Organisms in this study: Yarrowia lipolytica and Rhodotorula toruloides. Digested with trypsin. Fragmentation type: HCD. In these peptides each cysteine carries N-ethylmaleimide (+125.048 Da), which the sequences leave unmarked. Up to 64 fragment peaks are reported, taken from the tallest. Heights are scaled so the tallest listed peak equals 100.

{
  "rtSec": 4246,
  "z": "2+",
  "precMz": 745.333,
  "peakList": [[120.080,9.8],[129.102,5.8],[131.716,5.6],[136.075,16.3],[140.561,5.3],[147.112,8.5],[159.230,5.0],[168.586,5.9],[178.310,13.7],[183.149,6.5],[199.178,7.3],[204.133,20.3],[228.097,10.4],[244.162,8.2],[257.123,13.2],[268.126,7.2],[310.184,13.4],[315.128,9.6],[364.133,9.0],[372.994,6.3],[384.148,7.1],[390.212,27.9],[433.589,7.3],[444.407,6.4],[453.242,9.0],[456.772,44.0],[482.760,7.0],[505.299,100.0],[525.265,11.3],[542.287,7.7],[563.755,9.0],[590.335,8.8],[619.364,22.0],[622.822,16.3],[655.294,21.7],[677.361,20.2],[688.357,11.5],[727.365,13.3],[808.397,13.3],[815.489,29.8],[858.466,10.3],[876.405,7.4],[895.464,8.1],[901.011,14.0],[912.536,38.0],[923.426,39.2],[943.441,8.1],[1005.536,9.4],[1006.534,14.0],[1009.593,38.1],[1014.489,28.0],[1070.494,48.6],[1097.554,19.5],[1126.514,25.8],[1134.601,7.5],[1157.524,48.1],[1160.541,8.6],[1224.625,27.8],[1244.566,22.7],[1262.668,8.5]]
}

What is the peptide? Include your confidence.
GSTSSFDMSSIWGK
Assignment confidence: 0.99

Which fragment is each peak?
y1 147.112 | y2 204.133 | y3 390.212 | y5 590.335 | y6 677.361 | y7 808.397 | y8 923.426 | y9 1070.494 | y10 1157.524 | y11 1244.566 | y1-H2O 129.102 | b3-H2O 228.097 | b4-H2O 315.128 | imm(F) 120.080
Probable second peptide in the scan: SPTFPSPTQAPLPPPVPPIHR [z=3] - y5 619.364 | y7 815.489 | y8 912.536 | y9 1009.593 | b10 1014.489 | b12 1224.625